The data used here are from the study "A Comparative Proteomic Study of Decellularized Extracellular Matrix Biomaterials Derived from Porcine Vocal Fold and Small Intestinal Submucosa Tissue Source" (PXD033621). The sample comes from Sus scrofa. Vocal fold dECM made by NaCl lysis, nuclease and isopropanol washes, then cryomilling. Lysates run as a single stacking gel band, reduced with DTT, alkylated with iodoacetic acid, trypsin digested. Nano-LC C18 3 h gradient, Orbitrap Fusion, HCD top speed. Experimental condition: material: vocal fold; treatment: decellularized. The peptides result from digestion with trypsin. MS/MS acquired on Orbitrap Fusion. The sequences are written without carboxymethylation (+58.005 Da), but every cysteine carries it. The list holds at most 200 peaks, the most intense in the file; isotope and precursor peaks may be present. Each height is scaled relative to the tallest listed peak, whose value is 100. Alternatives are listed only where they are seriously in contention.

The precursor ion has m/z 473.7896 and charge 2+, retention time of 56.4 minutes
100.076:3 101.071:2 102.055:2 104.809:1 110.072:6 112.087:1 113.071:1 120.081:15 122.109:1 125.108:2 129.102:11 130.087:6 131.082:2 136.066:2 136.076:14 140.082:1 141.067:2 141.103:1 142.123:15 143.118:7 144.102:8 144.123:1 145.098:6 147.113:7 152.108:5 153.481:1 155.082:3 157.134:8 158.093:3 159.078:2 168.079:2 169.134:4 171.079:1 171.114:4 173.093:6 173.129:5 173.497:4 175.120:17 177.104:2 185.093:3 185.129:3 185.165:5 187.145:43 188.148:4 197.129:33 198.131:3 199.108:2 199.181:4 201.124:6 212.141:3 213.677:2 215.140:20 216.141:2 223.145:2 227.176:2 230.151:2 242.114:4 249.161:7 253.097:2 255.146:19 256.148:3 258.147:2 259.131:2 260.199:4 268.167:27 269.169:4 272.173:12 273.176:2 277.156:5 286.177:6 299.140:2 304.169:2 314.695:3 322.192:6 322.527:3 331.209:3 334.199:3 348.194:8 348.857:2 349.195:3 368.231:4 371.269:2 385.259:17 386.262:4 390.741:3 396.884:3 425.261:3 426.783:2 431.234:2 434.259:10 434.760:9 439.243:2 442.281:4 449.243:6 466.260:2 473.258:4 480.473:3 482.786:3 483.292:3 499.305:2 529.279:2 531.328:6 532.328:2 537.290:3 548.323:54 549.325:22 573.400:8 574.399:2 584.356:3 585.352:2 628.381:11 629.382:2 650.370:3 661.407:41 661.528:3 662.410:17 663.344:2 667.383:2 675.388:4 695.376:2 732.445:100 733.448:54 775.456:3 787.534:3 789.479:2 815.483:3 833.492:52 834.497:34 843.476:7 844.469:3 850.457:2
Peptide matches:
#1 ITALYLPR	confident, 99%
Molecular formula: C45H75N11O11 | Calculated mass: 945.5648 Da | Precursor mass error: -0.1 ppm | Intensity explained: 67% | Cleavages seen: 7 of 7 | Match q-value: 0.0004 | Observed mass: 945.565 Da | Residues whose order the peaks leave open: none
Peak labels: imm(R-NH3) (112.087), imm(Y) (136.076), int TA-CO (145.098), int TA-H2O (155.082), int AL-CO (157.134), y1-NH3 (158.093), int TA (173.093), y1 (175.120), int AL (185.129), a2 (187.145), a2 iso1 (188.148), b2-H2O (197.129), b2-H2O iso1 (198.131), b2 (215.140), b2 iso1 (216.141), int LY-CO (249.161), y2-NH3 (255.146), y2-NH3 iso1 (256.148), b3-H2O (268.167), b3-H2O iso1 (269.169), y2 (272.173), y2 iso1 (273.176), int LY (277.156), b3 (286.177), y5(2+) (331.209), int ALY (348.194), int ALY iso1 (349.195), y3-NH3 (368.231), y3 (385.259), y3 iso1 (386.262), int TALY (449.243), y4 (548.323), y4 iso1 (549.325), y5 (661.407), y5 iso1 (662.410), y6 (732.445), y6 iso1 (733.448), y7-H2O (815.483), y7 (833.492), y7 iso1 (834.497)